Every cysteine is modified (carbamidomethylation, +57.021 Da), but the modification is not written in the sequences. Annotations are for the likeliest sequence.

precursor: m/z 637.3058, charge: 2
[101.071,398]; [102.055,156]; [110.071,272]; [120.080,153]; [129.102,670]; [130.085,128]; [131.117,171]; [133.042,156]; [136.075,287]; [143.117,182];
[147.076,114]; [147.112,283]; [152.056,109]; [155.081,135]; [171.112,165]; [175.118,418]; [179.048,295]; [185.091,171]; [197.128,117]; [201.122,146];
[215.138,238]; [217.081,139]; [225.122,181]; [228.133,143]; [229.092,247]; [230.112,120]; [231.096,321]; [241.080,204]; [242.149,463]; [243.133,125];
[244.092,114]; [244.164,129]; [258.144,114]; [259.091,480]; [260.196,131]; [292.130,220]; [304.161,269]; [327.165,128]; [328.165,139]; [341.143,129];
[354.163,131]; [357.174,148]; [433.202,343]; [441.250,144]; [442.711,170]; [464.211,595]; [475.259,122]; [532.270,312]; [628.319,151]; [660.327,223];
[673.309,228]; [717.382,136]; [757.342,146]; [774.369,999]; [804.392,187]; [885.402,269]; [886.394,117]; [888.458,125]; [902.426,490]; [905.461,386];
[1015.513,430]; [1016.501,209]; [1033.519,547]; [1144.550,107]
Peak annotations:
  774.369 y6
  902.426 y7
  259.091 b2
  1015.513 y8
  175.118 y1
  101.071 imm Q
  433.202 y3
  231.096 a2
  532.270 y4
  304.161 y2
  885.402 y7-NH3
  660.327 y5
  241.080 b2-H2O
  442.711 y7-H2O^2
  102.055 a1
  357.174 QVE internal
  757.342 y6-NH3
  354.163 b3-H2O
  1144.550 y9
Matches:
1. EELQNQVEER (high, 99%)
Monoisotopic mass: 1272.5946 Da
Error: +1.9 ppm
Backbone bonds with an ion: 9 of 9
Neutral mass: 1272.597 Da

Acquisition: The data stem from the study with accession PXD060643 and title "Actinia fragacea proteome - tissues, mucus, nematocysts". Material from Actinia fragacea was analysed. Protease: trypsin. What were the spectra measured on? Q Exactive HF.